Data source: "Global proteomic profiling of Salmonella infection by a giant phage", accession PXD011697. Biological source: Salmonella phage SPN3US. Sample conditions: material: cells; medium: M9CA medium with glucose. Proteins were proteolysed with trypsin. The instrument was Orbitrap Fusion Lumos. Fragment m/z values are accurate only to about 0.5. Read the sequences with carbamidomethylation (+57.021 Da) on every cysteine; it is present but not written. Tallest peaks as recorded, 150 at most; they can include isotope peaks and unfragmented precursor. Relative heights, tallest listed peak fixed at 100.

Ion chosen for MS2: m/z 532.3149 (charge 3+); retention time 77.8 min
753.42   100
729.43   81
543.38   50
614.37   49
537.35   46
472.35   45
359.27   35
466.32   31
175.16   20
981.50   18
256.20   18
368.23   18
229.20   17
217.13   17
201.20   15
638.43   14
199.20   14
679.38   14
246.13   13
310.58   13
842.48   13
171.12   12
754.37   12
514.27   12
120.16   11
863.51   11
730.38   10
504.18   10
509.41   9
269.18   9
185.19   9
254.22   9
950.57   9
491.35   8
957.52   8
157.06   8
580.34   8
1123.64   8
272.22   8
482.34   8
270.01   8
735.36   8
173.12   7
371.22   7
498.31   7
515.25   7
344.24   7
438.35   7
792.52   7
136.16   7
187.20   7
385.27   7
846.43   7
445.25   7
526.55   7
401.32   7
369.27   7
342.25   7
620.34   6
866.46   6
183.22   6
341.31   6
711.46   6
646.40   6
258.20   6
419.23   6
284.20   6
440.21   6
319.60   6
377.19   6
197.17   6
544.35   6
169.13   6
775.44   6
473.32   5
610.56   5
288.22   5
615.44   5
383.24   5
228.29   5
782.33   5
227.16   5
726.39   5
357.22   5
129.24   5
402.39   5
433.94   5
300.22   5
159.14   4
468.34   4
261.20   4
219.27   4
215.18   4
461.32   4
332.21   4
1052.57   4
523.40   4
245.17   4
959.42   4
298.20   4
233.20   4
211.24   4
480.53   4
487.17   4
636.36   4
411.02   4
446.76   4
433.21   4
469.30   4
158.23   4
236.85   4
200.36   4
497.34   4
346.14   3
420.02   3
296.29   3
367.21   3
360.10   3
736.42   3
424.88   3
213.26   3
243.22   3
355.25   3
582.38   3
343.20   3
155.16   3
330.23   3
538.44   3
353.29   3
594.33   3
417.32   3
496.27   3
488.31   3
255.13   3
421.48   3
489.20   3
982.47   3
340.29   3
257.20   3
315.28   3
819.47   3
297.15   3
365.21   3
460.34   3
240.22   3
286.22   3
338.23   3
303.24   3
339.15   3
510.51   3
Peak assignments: b7 (753.42), y7 (729.43), y5 (543.38), y6 (614.37), b5 (537.35), y4 (472.35), y3 (359.27), b4 (466.32), y1 (175.16), b9 (981.50), b2 (256.20), b7-H2O 2+ (368.23), y2-NH3 (229.20), b6 (638.43), y2 (246.13), y8 (842.48), b7 13C (754.37), y7 13C (730.38), a5 (509.41), b5 2+ (269.18), b9 2+ (491.35), y9 (957.52), y1-H2O (157.06), b11 (1123.64), y5 2+ (272.22), b8 (866.46), y5 13C (544.35), y4 13C (473.32), y6 13C (615.44), b10 (1052.57), y3 13C (360.10), b5 13C (538.44), b3 (353.29), b9 13C (982.47)
Top hit: RVPLATDIDAAIIAR [99%]
Modifications: none | Chemical formula: C70H123N21O21 | Intensity explained: 52% | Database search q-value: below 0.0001 | Order taken from the database: R1-V2